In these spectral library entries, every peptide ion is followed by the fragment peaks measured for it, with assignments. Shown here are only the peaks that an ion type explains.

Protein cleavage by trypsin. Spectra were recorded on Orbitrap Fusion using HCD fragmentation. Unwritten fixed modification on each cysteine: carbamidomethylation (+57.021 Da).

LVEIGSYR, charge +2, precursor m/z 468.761
102.055	2	Imm-E
136.075	13	Imm-Y
143.118	4	internal IG-CO
171.112	11	internal IG
175.119	15	y1
185.164	100	a2
201.123	7	internal VE-CO
213.159	34	b2
215.139	7	internal EI-CO
225.123	3	internal EI-H2O
229.118	6	internal VE
243.133	9	internal EI
321.155	4	y2-NH3
338.181	5	y2
342.202	12	b3
425.213	5	y3
465.209	3	y4-NH3
482.235	45	y4
595.318	39	y5
706.350	9	y6-H2O
724.360	94	y6
823.427	12	y7
Match confidence: 99%

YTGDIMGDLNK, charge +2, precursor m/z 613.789
129.102	39	y1-H2O
130.086	14	y1-NH3
136.076	100	Imm-Y
147.113	30	y1
237.123	54	a2
261.156	14	y2
265.118	28	b2
374.240	11	y3
437.166	11	b4
546.288	21	y5
677.328	28	y6
790.411	16	y7
962.459	57	y9
1063.507	23	y10
Match confidence: 99%

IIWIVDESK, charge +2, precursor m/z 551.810
129.102	44	y1-H2O
130.086	15	y1-NH3
147.113	38	y1
159.092	49	Imm-W
199.180	100	a2
227.175	30	b2
231.097	19	y4-NH3^2+
234.145	13	y2
478.214	12	y4
577.281	27	y5
690.365	24	y6
876.443	71	y7
Match confidence: 99%